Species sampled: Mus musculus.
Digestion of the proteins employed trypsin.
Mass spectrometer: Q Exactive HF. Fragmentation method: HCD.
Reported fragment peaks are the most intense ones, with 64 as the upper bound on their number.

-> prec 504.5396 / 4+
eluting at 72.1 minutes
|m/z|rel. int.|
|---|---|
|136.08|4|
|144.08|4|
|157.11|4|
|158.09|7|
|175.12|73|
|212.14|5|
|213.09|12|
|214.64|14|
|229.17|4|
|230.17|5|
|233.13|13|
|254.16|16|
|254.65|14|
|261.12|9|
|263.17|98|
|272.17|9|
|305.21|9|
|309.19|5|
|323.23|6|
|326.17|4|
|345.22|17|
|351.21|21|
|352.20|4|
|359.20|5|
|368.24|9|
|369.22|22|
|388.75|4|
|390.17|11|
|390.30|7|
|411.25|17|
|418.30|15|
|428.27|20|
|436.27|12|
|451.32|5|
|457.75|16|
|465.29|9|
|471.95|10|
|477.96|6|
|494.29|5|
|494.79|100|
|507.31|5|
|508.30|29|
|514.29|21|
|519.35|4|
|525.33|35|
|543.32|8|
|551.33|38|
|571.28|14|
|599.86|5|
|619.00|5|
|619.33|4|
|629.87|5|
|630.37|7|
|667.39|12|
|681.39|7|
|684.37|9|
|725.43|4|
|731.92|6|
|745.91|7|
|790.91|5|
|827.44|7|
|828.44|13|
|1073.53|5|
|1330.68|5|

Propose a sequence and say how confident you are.
(+304.21)-ITTRPDLPYEPPRR
Est. probability: 99%
Lower-ranked matches: nothing close

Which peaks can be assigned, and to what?
175.12 = y1; 428.27 = y3; 214.64 = y3²⁺; 525.33 = y4; 263.17 = y4²⁺; 457.75 = y7²⁺; 514.29 = y8²⁺; 418.30 = b1; 519.35 = b2; 388.75 = b4²⁺; 494.79 = b6²⁺; 551.33 = b7²⁺; 599.86 = b8²⁺; 681.39 = b9²⁺; 745.91 = b10²⁺; 157.11 = y1-H2O; 158.09 = y1-NH3; 411.25 = y3-NH3; 507.31 = y4-H2O; 508.30 = y4-NH3; 254.65 = y4-NH3²⁺; 790.91 = y13-NH3²⁺; 390.30 = a1; 213.09 = internal-PD; 233.13 = internal-PY-CO; 254.16 = internal-RP; 261.12 = internal-PY; 326.17 = internal-PDL; 351.21 = internal-PPR; 359.20 = internal-TTR; 390.17 = internal-PYE; 136.08 = imm Y; 305.21 = intact tag

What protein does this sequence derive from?
Transcriptional regulator ERG (Erg, P81270), residues 251 to 264.

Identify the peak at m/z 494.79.
m/z 494.79 corresponds to b6²⁺, i.e. the first 6 residues (ITTRPD), charge 2+.

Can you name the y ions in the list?
y1, y3, y4, y7 and y8.

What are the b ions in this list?
b1, b2, b4, b6, b7, b8, b9 and b10.